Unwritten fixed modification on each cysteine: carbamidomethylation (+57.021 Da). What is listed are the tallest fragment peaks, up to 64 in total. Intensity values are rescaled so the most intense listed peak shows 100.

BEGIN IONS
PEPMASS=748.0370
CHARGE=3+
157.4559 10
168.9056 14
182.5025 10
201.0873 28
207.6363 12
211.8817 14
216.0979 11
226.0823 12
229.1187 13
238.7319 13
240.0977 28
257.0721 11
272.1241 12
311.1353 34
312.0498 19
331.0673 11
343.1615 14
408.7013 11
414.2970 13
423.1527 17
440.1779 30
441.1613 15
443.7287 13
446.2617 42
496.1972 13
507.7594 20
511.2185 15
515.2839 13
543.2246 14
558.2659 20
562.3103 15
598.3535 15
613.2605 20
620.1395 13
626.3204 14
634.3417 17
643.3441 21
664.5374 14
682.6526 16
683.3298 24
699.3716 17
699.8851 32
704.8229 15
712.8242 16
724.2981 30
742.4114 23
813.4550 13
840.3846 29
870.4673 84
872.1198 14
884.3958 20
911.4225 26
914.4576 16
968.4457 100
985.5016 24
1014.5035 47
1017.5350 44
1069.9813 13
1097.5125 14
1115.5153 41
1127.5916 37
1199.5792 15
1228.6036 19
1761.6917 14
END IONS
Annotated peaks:
b7++	443.7287
y4	446.2617
b9++	507.7594
y5-H3PO4	515.2839
y10++	558.2659
b5	598.3535
y5	613.2605
y6-H3PO4	643.3441
y6-NH3	724.2981
y7-H3PO4	742.4114
y8-H3PO4	813.4550
y7	840.3846
y9-H3PO4	870.4673
y8	911.4225
y9	968.4457
b9	1014.5035
y10-H3PO4	1017.5350
y10-H2O	1097.5125
y10	1115.5153
b10	1127.5916
y11	1228.6036
Peptide: VLKEQCQGALFGAVQS(ph)PTTK - 0.98
Elemental formula: C94H157N26O33PS
Theoretical neutral mass: 2241.0865 Da
Share of listed intensity explained: 49%
Order taken from the database: V1-Q5, C6-Q7, G8-A9, V14-Q15, P17-K20

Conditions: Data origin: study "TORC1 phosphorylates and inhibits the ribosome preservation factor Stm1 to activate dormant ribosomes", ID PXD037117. Organisms in this study: Saccharomyces cerevisiae and Homo sapiens. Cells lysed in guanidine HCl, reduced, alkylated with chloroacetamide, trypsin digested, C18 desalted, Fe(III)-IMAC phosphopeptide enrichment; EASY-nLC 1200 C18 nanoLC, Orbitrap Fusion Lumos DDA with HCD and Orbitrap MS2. Conditions of this sample: extract: phosphopeptides (Fe(III)-IMAC enrichment). The mass spectrometer used for acquisition was Orbitrap Fusion Lumos.